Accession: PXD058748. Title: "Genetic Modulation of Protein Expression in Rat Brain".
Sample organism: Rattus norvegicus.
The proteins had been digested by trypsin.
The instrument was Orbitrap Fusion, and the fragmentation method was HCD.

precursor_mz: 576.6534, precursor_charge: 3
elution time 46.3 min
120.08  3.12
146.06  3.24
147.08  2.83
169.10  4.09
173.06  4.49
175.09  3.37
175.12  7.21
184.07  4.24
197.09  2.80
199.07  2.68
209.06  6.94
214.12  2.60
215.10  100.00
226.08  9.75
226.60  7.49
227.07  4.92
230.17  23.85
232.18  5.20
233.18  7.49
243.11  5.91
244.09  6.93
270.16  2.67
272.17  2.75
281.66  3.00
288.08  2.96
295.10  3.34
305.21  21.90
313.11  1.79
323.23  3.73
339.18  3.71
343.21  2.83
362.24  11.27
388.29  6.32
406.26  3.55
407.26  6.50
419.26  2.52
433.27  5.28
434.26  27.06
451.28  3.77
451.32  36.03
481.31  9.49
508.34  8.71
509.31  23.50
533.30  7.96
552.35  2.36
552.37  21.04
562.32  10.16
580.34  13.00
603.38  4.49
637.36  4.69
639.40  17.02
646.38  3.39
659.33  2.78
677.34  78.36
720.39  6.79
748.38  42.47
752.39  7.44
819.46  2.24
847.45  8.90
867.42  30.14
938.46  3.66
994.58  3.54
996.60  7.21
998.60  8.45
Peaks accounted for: y1 +K(tmtpro) 451.32 | y2 +T 552.37 | y3 +S 639.40 | b1 +(tmtpro)-E 434.26 | b2 +Q 562.32 | b3 +D 677.34 | b4 +A 748.38 | b5 +V 847.45 | b3-H2O 659.33 | a1 406.26 | a4 720.39 | a5 819.46 | tag ion 305.21
Best hit: (tmtpro)-EQDAVNQSTK(tmtpro) (confidence 0.99)
Monoisotopic mass: 1726.9347 Da
Error: +2.1 ppm
Backbone bonds with an ion: 8 of 9
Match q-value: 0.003
Measured neutral mass: 1726.938 Da